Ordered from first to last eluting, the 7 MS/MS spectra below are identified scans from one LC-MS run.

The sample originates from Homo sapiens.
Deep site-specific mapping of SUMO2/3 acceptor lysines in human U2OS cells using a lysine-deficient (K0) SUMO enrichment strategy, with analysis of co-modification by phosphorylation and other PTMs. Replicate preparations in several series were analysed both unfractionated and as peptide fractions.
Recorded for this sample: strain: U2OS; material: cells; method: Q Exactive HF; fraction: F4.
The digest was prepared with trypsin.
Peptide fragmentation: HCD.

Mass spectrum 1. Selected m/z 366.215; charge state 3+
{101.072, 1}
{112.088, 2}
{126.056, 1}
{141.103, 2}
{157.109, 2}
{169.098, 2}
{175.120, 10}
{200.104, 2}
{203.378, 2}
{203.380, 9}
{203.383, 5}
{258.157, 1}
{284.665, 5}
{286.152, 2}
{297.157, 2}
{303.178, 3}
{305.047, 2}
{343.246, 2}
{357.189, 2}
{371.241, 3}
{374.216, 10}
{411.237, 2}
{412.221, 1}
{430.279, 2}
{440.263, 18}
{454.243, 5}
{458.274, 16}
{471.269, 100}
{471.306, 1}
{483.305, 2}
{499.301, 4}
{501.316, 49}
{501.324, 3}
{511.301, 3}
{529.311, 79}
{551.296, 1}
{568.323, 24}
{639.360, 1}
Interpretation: RTLSAPPAQR
Confidence: 99%
Peaks accounted for:
{101.072, 1} <Imm-Q>
{112.088, 2} <Imm-R-NH3>
{126.056, 1} <?>
{141.103, 2} <AP-CO internal>
{157.109, 2} <y1-H2O>
{169.098, 2} <AP internal>
{175.120, 10} <y1>
{200.104, 2} <AQ internal>
{203.378, 2} <?>
{203.380, 9} <?>
{203.383, 5} <?>
{258.157, 1} <b2>
{284.665, 5} <y5++>
{286.152, 2} <y2-NH3>
{297.157, 2} <PAQ internal>
{303.178, 3} <y2>
{305.047, 2} <?>
{343.246, 2} <a3>
{357.189, 2} <y3-NH3>
{371.241, 3} <b3>
{374.216, 10} <y3>
{411.237, 2} <y8-H2O++>
{412.221, 1} <?>
{430.279, 2} <a4>
{440.263, 18} <b4-H2O>
{454.243, 5} <y4-NH3>
{458.274, 16} <b4>
{471.269, 100} <y4>
{471.306, 1} <?>
{483.305, 2} <?>
{499.301, 4} <?>
{501.316, 49} <a5>
{501.324, 3} <?>
{511.301, 3} <b5-H2O>
{529.311, 79} <b5>
{551.296, 1} <y5-NH3>
{568.323, 24} <y5>
{639.360, 1} <y6>

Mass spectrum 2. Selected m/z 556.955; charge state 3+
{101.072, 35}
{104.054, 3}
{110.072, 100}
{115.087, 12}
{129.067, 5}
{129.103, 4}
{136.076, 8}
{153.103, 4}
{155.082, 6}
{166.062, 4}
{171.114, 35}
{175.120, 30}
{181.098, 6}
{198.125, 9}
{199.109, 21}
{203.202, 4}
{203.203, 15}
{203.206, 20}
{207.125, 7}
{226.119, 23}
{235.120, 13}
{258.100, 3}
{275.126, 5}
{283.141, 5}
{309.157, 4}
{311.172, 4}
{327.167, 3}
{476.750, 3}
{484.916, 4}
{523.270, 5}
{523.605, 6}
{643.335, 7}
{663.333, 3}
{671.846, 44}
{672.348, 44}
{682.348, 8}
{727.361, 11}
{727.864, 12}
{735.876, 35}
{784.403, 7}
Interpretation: TPQGGLYNRPC(cam)LHR
Confidence: 99%
Peaks accounted for:
{101.072, 35} <Imm-Q>
{104.054, 3} <?>
{110.072, 100} <Imm-H>
{115.087, 12} <?>
{129.067, 5} <?>
{129.103, 4} <?>
{136.076, 8} <Imm-Y>
{153.103, 4} <?>
{155.082, 6} <?>
{166.062, 4} <?>
{171.114, 35} <a2>
{175.120, 30} <y1>
{181.098, 6} <b2-H2O>
{198.125, 9} <PQ-CO internal>
{199.109, 21} <b2>
{203.202, 4} <?>
{203.203, 15} <?>
{203.206, 20} <?>
{207.125, 7} <?>
{226.119, 23} <PQ internal>
{235.120, 13} <?>
{258.100, 3} <?>
{275.126, 5} <?>
{283.141, 5} <PQG internal>
{309.157, 4} <b3-H2O>
{311.172, 4} <?>
{327.167, 3} <b3>
{476.750, 3} <y7++>
{484.916, 4} <?>
{523.270, 5} <y13+++>
{523.605, 6} <y13+++ 13C>
{643.335, 7} <y10++>
{663.333, 3} <y11-NH3++>
{671.846, 44} <y11++>
{672.348, 44} <y11++ 13C>
{682.348, 8} <y5>
{727.361, 11} <y12-NH3++>
{727.864, 12} <y12-NH3++ 13C>
{735.876, 35} <y12++>
{784.403, 7} <y13++>

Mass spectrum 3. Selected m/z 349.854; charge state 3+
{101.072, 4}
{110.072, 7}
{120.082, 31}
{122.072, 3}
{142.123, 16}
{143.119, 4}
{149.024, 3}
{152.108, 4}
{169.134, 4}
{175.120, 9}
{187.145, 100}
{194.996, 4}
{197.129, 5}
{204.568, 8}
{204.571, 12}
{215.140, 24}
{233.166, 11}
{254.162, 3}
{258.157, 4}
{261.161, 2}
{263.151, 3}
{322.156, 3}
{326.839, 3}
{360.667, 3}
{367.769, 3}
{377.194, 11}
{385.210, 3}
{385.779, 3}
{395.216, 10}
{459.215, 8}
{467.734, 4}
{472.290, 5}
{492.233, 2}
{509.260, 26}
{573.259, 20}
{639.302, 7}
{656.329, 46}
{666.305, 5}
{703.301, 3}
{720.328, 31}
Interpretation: ITLFNHM(ox)R
Confidence: 99%
Peaks accounted for:
{101.072, 4} <?>
{110.072, 7} <Imm-H>
{120.082, 31} <Imm-F>
{122.072, 3} <?>
{142.123, 16} <?>
{143.119, 4} <?>
{149.024, 3} <?>
{152.108, 4} <?>
{169.134, 4} <?>
{175.120, 9} <y1>
{187.145, 100} <a2>
{194.996, 4} <?>
{197.129, 5} <b2-H2O>
{204.568, 8} <?>
{204.571, 12} <?>
{215.140, 24} <b2>
{233.166, 11} <LF-CO internal>
{254.162, 3} <?>
{258.157, 4} <y2-CH4SO>
{261.161, 2} <LF internal>
{263.151, 3} <?>
{322.156, 3} <y2>
{326.839, 3} <?>
{360.667, 3} <y5++>
{367.769, 3} <?>
{377.194, 11} <?>
{385.210, 3} <?>
{385.779, 3} <?>
{395.216, 10} <y3-CH4SO>
{459.215, 8} <y3>
{467.734, 4} <y7++>
{472.290, 5} <?>
{492.233, 2} <?>
{509.260, 26} <y4-CH4SO>
{573.259, 20} <y4>
{639.302, 7} <?>
{656.329, 46} <y5-CH4SO>
{666.305, 5} <?>
{703.301, 3} <y5-NH3>
{720.328, 31} <y5>

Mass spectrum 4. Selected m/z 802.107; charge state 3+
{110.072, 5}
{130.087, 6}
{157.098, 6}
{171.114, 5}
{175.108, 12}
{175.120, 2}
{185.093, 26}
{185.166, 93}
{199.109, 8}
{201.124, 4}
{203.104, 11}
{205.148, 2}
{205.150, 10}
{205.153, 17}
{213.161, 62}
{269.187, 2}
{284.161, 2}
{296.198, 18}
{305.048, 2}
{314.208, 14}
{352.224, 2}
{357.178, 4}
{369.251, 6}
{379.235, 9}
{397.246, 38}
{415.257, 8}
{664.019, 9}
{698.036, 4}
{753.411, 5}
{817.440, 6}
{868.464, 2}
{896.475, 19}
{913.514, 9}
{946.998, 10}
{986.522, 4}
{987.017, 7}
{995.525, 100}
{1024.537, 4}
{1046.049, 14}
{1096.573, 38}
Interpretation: LVTTPTGTQATYTRPTVSPSIGR
Confidence: 90%
Peaks accounted for:
{110.072, 5} <?>
{130.087, 6} <?>
{157.098, 6} <SP-CO internal>
{171.114, 5} <IG internal>
{175.108, 12} <TT-CO internal>
{175.120, 2} <y1>
{185.093, 26} <SP internal>
{185.166, 93} <a2>
{199.109, 8} <TP internal>
{201.124, 4} <VT internal>
{203.104, 11} <TT internal>
{205.148, 2} <?>
{205.150, 10} <?>
{205.153, 17} <?>
{213.161, 62} <b2>
{269.187, 2} <?>
{284.161, 2} <VSP internal>
{296.198, 18} <b3-H2O>
{305.048, 2} <?>
{314.208, 14} <b3>
{352.224, 2} <?>
{357.178, 4} <TPTG internal>
{369.251, 6} <?>
{379.235, 9} <?>
{397.246, 38} <b4-H2O>
{415.257, 8} <b4>
{664.019, 9} <?>
{698.036, 4} <?>
{753.411, 5} <y14++>
{817.440, 6} <y15++>
{868.464, 2} <?>
{896.475, 19} <y17++>
{913.514, 9} <y9>
{946.998, 10} <y18++>
{986.522, 4} <y19-H2O++>
{987.017, 7} <b19++>
{995.525, 100} <y19++>
{1024.537, 4} <?>
{1046.049, 14} <y20++>
{1096.573, 38} <y21++>

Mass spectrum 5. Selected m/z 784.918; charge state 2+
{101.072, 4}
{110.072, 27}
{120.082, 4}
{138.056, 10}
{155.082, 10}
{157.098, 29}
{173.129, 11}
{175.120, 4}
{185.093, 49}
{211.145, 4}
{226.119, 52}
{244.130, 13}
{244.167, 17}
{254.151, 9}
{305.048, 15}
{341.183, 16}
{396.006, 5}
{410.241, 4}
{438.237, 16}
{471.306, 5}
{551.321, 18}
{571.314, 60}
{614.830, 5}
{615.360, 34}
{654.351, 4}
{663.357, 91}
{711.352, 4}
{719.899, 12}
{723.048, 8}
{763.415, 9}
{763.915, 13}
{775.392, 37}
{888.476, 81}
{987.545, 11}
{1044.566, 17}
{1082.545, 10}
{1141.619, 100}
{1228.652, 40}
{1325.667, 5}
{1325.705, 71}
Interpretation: (carb)-SLPSPGVLC(cam)GSARPK
Confidence: 99%
Peaks accounted for:
{101.072, 4} <?>
{110.072, 27} <?>
{120.082, 4} <?>
{138.056, 10} <?>
{155.082, 10} <PG internal>
{157.098, 29} <GV internal>
{173.129, 11} <?>
{175.120, 4} <?>
{185.093, 49} <PS internal>
{211.145, 4} <LP internal>
{226.119, 52} <b2-H2O>
{244.130, 13} <b2>
{244.167, 17} <y2>
{254.151, 9} <PGV internal>
{305.048, 15} <?>
{341.183, 16} <b3>
{396.006, 5} <?>
{410.241, 4} <?>
{438.237, 16} <PSPGV internal>
{471.306, 5} <y4>
{551.321, 18} <PSPGVL internal>
{571.314, 60} <y11++>
{614.830, 5} <y12++>
{615.360, 34} <y6>
{654.351, 4} <y13-H2O++>
{663.357, 91} <y13++>
{711.352, 4} <?>
{719.899, 12} <y14++>
{723.048, 8} <?>
{763.415, 9} <?>
{763.915, 13} <?>
{775.392, 37} <y7>
{888.476, 81} <y8>
{987.545, 11} <y9>
{1044.566, 17} <y10>
{1082.545, 10} <?>
{1141.619, 100} <y11>
{1228.652, 40} <y12>
{1325.667, 5} <b13>
{1325.705, 71} <y13>

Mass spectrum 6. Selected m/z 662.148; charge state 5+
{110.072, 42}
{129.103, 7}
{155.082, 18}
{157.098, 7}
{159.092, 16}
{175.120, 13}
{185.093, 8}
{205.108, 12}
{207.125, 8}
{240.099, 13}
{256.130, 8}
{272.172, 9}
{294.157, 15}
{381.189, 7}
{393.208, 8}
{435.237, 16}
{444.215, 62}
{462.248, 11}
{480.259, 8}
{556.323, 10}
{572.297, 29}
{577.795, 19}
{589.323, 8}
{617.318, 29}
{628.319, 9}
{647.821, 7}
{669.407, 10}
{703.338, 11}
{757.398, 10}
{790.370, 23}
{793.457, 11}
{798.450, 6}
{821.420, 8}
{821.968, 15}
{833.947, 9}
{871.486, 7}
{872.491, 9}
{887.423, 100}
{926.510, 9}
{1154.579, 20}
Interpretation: (carb)-LHSVHPASLDGHLPHPSLITPGLPSMHYPR
Confidence: 99%
Peaks accounted for:
{110.072, 42} <Imm-H>
{129.103, 7} <a1>
{155.082, 18} <PG internal>
{157.098, 7} <b1>
{159.092, 16} <?>
{175.120, 13} <y1>
{185.093, 8} <PS internal>
{205.108, 12} <?>
{207.125, 8} <?>
{240.099, 13} <?>
{256.130, 8} <PAS internal>
{272.172, 9} <y2>
{294.157, 15} <b2>
{381.189, 7} <b3>
{393.208, 8} <b7++>
{435.237, 16} <y3>
{444.215, 62} <y7++>
{462.248, 11} <b4-H2O>
{480.259, 8} <b4>
{556.323, 10} <?>
{572.297, 29} <y4>
{577.795, 19} <y10++>
{589.323, 8} <a5>
{617.318, 29} <b5>
{628.319, 9} <y11++>
{647.821, 7} <b12++>
{669.407, 10} <?>
{703.338, 11} <y5>
{757.398, 10} <?>
{790.370, 23} <y6>
{793.457, 11} <?>
{798.450, 6} <?>
{821.420, 8} <b15++>
{821.968, 15} <?>
{833.947, 9} <?>
{871.486, 7} <?>
{872.491, 9} <?>
{887.423, 100} <y7>
{926.510, 9} <?>
{1154.579, 20} <y10>

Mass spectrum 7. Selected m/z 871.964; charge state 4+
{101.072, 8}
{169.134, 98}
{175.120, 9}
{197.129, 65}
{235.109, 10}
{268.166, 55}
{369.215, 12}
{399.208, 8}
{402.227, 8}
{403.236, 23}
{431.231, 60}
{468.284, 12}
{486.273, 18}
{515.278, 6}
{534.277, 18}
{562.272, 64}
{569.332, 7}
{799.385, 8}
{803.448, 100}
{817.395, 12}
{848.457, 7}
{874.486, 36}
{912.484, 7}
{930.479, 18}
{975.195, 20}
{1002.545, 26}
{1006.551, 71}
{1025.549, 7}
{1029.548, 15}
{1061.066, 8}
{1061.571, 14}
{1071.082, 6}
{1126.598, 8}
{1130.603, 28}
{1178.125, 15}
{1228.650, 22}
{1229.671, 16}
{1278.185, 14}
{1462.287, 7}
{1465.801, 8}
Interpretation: PVAYMPASIVTSQQPAGHAIHVVQQAPTVTMVR
Confidence: 99%
Peaks accounted for:
{101.072, 8} <Imm-Q>
{169.134, 98} <a2>
{175.120, 9} <y1>
{197.129, 65} <b2>
{235.109, 10} <AY internal>
{268.166, 55} <b3>
{369.215, 12} <PASI internal>
{399.208, 8} <?>
{402.227, 8} <y7++>
{403.236, 23} <a4>
{431.231, 60} <b4>
{468.284, 12} <PASIV internal>
{486.273, 18} <?>
{515.278, 6} <?>
{534.277, 18} <a5>
{562.272, 64} <b5>
{569.332, 7} <PASIVT internal>
{799.385, 8} <b8-H2O>
{803.448, 100} <y7>
{817.395, 12} <b8>
{848.457, 7} <?>
{874.486, 36} <y8>
{912.484, 7} <?>
{930.479, 18} <b9>
{975.195, 20} <y28+++>
{1002.545, 26} <y9>
{1006.551, 71} <y19++>
{1025.549, 7} <?>
{1029.548, 15} <b10>
{1061.066, 8} <?>
{1061.571, 14} <y20-H2O++>
{1071.082, 6} <?>
{1126.598, 8} <?>
{1130.603, 28} <b11>
{1178.125, 15} <b23++>
{1228.650, 22} <y23++>
{1229.671, 16} <y11>
{1278.185, 14} <y24++>
{1462.287, 7} <y28++>
{1465.801, 8} <y13>